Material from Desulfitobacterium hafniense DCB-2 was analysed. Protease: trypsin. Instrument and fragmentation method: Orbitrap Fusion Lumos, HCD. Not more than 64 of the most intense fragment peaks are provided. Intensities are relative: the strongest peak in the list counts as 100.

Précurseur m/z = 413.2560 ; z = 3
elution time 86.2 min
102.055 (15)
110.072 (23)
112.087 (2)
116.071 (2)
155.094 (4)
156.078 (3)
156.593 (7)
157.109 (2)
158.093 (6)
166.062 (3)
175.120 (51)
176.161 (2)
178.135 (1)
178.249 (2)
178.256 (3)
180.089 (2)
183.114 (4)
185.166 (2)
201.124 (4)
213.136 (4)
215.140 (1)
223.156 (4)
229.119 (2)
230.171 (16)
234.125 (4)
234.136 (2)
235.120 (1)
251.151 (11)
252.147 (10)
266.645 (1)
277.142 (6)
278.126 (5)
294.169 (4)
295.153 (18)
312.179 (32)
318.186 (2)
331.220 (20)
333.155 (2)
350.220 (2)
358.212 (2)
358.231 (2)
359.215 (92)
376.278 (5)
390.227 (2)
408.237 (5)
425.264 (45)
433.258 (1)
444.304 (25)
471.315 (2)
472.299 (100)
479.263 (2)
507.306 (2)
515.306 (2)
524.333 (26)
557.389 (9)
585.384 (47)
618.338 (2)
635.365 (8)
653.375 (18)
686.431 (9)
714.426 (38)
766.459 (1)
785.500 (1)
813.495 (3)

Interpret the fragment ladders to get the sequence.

The neutral mass is 1236.746 Da for the 3+ precursor at m/z 413.2560.

y series, C-terminal end first, starting from the mass of water plus a proton (19.018):
y1 175.120: +156.102 = R
y2 312.179: +137.059 = H
y3 425.264: +113.085 = L/I
y4 524.333: +99.069 = V
y5 653.375: +129.042 = E
y6 766.459: +113.084 = L/I
How far from the last y ion to MH+? 471.29 = tentatively E + L/I, after taking off the terminal +229.16, order unknown

Series: b; read from: N-terminus; start: a proton (1.007):
b1 359.215: +358.208 = E with the terminal +229.16
b2 472.299: +113.084 = L/I
b3 585.384: +113.085 = L/I
b4 714.426: +129.042 = E
b5 813.495: +99.069 = V
From the final b ion to the whole peptide (MH+ minus water): 406.25 = a stretch of undetermined residues

Result: [TMT6plex]-ELLEVLHR, 1236.739 Da (calculated). The masses do not tell L from I, so that choice is not read from the ladders.

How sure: secure
Labelled peaks: 102.06 [imm(E)], 110.07 [imm(H)], 112.09 [imm(R-NH3)], 156.59 [y2(2+)], 157.11 [y1-H2O], 158.09 [y1-NH3], 175.12 [y1], 201.12 [int EV-CO], 213.14 [y3(2+)], 223.16 [int LH-CO], 229.12 [int EV], 230.17 [tag ion], 251.15 [int LH], 294.17 [y2-H2O], 295.15 [y2-NH3], 312.18 [y2], 318.19 [y5-H2O(2+)], 331.22 [a1], 350.22 [int VLH], 359.22 [b1], 408.24 [y3-NH3], 425.26 [y3], 444.30 [a2], 472.30 [b2], 479.26 [int EVLH], 507.31 [y4-NH3], 524.33 [y4], 557.39 [a3], 585.38 [b3], 635.37 [y5-H2O], 653.38 [y5], 686.43 [a4], 714.43 [b4], 766.46 [y6], 785.50 [a5], 813.50 [b5]